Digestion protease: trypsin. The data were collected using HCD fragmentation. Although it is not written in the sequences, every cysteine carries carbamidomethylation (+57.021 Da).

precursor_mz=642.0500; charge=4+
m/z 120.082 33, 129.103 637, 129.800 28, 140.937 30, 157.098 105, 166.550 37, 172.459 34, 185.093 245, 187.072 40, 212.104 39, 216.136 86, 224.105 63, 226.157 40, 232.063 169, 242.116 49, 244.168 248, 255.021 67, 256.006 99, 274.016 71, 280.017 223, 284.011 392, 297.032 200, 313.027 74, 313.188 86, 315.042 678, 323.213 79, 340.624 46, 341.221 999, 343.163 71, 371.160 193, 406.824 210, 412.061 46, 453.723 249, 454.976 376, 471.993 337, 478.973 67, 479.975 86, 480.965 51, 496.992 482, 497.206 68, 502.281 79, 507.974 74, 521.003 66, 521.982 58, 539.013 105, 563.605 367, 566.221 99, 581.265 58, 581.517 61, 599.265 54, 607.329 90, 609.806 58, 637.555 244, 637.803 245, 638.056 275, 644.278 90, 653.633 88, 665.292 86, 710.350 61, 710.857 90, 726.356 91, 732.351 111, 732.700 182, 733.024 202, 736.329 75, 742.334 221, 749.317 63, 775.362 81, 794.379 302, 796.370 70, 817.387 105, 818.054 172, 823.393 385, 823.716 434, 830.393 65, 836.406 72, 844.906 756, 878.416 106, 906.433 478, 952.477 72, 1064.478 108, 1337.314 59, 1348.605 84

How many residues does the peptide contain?
Residue count: 26.

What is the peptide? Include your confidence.
PSGEGSFSKPGDGGSPSKPSDHEPPK
Estimated probability: 90%

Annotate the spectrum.
  244.168 y2
  341.221 y3
  607.329 y5
  906.433 y8
  453.723 y8(2+)
  609.806 y11(2+)
  710.350 y14(2+)
  796.370 y16(2+)
  844.906 y17(2+)
  563.605 y17(3+)
  952.477 y19(2+)
  732.351 y22(3+)
  775.362 y23(3+)
  794.379 y24(3+)
  823.393 y25(3+)
  185.093 b2
  242.116 b3
  371.160 b4
  749.317 b8
  830.393 b18(2+)
  653.633 b21(3+)
  742.334 b23(3+)
  129.103 y1-H2O
  226.157 y2-H2O
  323.213 y3-H2O
  224.105 b3-H2O
  497.206 b6-H2O
  644.278 b7-H2O
  665.292 b15-H2O(2+)
  157.098 a2
  343.163 a4
  637.555 precursor-H2O(4+)
  637.803 precursor-NH3(4+)
  187.072 GE internal
  216.136 SK internal
  313.188 SKP internal
  566.221 PSDHE internal
  120.082 F immonium
  638.056 precursor-NH3(4+) iso1
  710.857 y14(2+) iso1

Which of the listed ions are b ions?
b2, b3, b4, b8, b18, b21 and b23.

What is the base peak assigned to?
That's y3 at m/z 341.221, in other words the last 3 residues (PPK), charge 1+.

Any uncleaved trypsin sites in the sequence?
The peptide contains none.